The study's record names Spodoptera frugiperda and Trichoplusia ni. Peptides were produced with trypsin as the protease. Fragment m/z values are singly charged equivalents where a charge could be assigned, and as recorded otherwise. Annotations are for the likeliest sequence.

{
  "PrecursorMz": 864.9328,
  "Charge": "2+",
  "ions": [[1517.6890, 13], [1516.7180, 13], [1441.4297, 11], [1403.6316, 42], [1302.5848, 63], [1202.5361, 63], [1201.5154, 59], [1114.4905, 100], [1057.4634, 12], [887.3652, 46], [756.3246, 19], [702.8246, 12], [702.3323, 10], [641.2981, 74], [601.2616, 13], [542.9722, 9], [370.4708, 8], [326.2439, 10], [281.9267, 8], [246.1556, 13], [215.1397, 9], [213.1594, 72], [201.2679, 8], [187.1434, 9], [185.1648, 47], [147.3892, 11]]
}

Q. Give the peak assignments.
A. 246.1556 y2+ +AR | 641.2981 y5+ +HEE | 756.3246 y6+ +D | 887.3652 y7+ +M | 1057.4634 y9+ +GI | 1114.4905 y10+ +G | 1201.5154 y11+ +S | 601.2616 y11++ | 1302.5848 y12+ +T | 1403.6316 y13+ +T | 1516.7180 y14+ +L | 213.1594 b2+ +LV | 326.2439 b3+ +L | 185.1648 a2+ | 187.1434 int. LT-CO | 215.1397 int. LT

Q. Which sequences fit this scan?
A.
  LVLTTSGGIMDHEEAR	99%

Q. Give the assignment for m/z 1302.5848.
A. The m/z 1302.5848 peak is y12+, meaning the last 12 residues (TSGGIMDHEEAR), charge 1+.

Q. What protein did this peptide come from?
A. 40S ribosomal protein S15Aa (LOC118267106, A0A2H1VY86, Spodoptera frugiperda), residues 101 to 116.

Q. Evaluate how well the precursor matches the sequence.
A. The calculated m/z comes out at 864.9329, for an error of -0.1 ppm.

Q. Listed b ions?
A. b2 and b3.